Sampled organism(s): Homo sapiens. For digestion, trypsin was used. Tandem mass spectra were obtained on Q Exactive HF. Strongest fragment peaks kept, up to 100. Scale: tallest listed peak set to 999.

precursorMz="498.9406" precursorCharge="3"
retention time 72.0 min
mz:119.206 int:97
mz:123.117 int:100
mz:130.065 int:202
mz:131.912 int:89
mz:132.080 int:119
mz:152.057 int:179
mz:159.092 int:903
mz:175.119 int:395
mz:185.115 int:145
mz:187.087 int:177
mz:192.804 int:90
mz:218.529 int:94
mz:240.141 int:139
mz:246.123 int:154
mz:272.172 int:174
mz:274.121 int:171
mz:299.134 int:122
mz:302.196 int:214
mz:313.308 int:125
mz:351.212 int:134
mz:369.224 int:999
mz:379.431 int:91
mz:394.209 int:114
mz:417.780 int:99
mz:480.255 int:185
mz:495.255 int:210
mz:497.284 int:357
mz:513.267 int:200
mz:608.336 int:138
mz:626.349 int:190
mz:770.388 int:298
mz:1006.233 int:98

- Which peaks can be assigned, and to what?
  175.119 y1, 272.172 y2, 369.224 y3, 185.115 y3^2, 497.284 y4, 770.388 y6, 513.267 b5, 626.349 b6, 351.212 y3-H2O, 480.255 y4-NH3, 495.255 b5-H2O, 608.336 b6-H2O, 246.123 int. SW-CO, 274.121 int. SW, 299.134 int. PNS, 159.092 imm. W

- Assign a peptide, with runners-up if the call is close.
  TPNSLLVSWQPPR
P(correct): 99%

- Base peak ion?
  The peak at m/z 369.224 belongs to y3, i.e. the last 3 residues (PPR), charge 1+.

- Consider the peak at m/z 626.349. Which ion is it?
  The peak at m/z 626.349 belongs to b6, i.e. the first 6 residues (TPNSLL), charge 1+.